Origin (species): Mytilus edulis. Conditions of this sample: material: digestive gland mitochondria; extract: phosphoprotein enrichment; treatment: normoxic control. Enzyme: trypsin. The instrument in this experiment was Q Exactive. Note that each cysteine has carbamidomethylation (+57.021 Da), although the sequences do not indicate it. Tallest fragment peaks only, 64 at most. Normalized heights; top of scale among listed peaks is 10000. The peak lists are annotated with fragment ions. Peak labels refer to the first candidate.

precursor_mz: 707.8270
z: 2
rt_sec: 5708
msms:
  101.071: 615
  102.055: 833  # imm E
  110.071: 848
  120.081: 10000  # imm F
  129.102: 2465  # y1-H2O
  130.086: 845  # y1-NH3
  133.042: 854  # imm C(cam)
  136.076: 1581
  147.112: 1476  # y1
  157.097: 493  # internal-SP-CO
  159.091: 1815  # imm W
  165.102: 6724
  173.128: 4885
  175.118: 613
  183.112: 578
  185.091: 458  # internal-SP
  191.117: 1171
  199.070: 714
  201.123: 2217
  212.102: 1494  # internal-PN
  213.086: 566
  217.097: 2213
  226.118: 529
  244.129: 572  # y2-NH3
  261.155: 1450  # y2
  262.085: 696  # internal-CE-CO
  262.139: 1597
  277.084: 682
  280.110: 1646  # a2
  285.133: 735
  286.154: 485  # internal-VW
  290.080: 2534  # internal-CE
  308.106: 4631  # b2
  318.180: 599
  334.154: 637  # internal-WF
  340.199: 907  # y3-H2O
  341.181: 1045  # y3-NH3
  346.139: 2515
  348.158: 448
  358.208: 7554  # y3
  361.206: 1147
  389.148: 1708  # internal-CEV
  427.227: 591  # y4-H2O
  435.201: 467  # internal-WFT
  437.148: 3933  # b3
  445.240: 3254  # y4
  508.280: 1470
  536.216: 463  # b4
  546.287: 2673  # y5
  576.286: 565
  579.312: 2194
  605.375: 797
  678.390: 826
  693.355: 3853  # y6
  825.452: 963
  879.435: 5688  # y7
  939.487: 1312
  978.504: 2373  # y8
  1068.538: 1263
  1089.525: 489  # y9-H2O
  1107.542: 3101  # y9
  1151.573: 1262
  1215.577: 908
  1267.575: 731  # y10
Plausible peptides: {"FCEVWFTSPNK": "99%"}
Chemical formula: C66H91N15O18S; Calculated mass: 1413.6387 Da; Error: +0.5 ppm; Share of listed intensity explained: 63%; Bond coverage: 10 of 10; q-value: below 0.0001; Species: Mytilus edulis; Precursor neutral mass: 1413.639 Da; Order not fixed by the main ion series: none
Looks chimeric with: TVM[Oxidation]ENFVAFVDK, 2+, precursor 708.35. Ions: 201.123 is b2, 262.139 is y2, 348.158 is b3, 361.206 is y3, 579.312 is y5, 825.452 is y7, 939.487 is y8, 1068.538 is y9